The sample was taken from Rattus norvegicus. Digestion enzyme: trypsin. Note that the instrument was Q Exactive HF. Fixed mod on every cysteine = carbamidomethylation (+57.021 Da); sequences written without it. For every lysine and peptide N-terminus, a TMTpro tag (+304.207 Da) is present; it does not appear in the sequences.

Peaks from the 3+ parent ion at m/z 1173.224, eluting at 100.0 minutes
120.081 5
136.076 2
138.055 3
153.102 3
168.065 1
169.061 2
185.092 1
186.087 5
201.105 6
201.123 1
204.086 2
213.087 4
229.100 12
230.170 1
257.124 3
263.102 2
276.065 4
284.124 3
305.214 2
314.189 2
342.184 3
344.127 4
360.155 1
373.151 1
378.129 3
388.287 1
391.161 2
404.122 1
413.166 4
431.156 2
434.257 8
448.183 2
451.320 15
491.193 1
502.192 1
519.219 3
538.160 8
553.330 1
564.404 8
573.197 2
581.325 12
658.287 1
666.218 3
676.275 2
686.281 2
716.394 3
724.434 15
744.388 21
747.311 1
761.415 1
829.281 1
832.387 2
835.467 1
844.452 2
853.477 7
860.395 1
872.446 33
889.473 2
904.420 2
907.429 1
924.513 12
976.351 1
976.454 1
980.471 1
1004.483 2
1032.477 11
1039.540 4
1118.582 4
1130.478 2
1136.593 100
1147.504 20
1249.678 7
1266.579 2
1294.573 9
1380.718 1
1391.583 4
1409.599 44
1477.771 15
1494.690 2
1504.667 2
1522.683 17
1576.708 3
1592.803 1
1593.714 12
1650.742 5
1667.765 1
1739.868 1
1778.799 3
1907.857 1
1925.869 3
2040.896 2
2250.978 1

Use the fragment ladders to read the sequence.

The precursor ion (m/z 1173.224, charge 3+) has a neutral mass of 3516.650 Da.

y ladder (C-terminus first), start = water + proton (19.018):
y1 451.320: +432.302 = K(+304.21)
y2 564.404: +113.084 = L/I
y3 724.434: +160.030 = C(+57.02)
y4 853.477: +129.043 = E
y5 924.513: +71.036 = A
y6 1039.540: +115.027 = D
y7 1136.593: +97.053 = P
y8 1249.678: +113.085 = L/I
y9 1380.718: +131.040 = M
y10 1477.771: +97.053 = P
y11 1592.803: +115.032 = D
y12 1739.868: +147.065 = F
End of the y ladder to MH+: 1777.79 = a gap of unknown composition

Series: b; read from: N-terminus; start: a proton (1.007):
b1 434.257: +433.250 = E with the terminal +304.21
b2 581.325: +147.068 = F
b3 744.388: +163.063 = Y
b4 872.446: +128.058 = Q
b5 1032.477: +160.031 = C(+57.02)
b6 1147.504: +115.027 = D
b7 1294.573: +147.069 = F
b8 1409.599: +115.026 = D
b9 1522.683: +113.084 = L/I
b10 1593.714: +71.031 = A
b11 1650.742: +57.028 = G
b12 1778.799: +128.057 = Q
b13 1925.869: +147.070 = F
b14 2040.896: +115.027 = D

Answer: the peptide is EFYQCDFDIAGQFDPMIPDAECLK, with calculated mass 3516.654 Da. The ladders do not distinguish L from I.

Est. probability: 99%
Peak identities: 451.320 = y1 +K, 564.404 = y2 +L, 724.434 = y3 +C, 853.477 = y4 +E, 924.513 = y5 +A, 1039.540 = y6 +D, 1136.593 = y7 +P, 1249.678 = y8 +I, 1380.718 = y9 +M, 1477.771 = y10 +P, 1592.803 = y11 +D, 1739.868 = y12 +F, 434.257 = b1 +E, 581.325 = b2 +F, 744.388 = b3 +Y, 872.446 = b4 +Q, 1032.477 = b5 +C, 1147.504 = b6 +D, 1294.573 = b7 +F, 1409.599 = b8 +D, 1522.683 = b9 +I, 1593.714 = b10 +A, 1650.742 = b11 +G, 1778.799 = b12 +Q, 1925.869 = b13 +F, 2040.896 = b14 +D, 835.467 = y4-H2O, 1118.582 = y7-H2O, 1130.478 = b6-NH3, 1391.583 = b8-H2O, 1504.667 = b9-H2O, 1907.857 = b13-H2O, 2250.978 = b16-H2O, 553.330 = a2, 716.394 = a3, 844.452 = a4, 1004.483 = a5, 1266.579 = a7, 1494.690 = a9, 185.092 = DP-CO internal, 186.087 = GQ internal, 201.105 = PM-CO internal, 213.087 = DP internal, 229.100 = PM internal, 257.124 = AGQ internal, 263.102 = DF internal, 276.065 = CD internal, 284.124 = PDA internal, 342.184 = PMI internal, 344.127 = DPM internal, 360.155 = FDP internal, 378.129 = DFD internal, 391.161 = QFD internal, 404.122 = QCD internal, 413.166 = PDAE internal, 448.183 = GQFD internal, 491.193 = FDPM internal, 538.160 = CDFD internal, 573.197 = PDAEC internal, 686.281 = PDAECL internal, 120.081 = immonium F, 136.076 = immonium Y, 305.214 = tag ion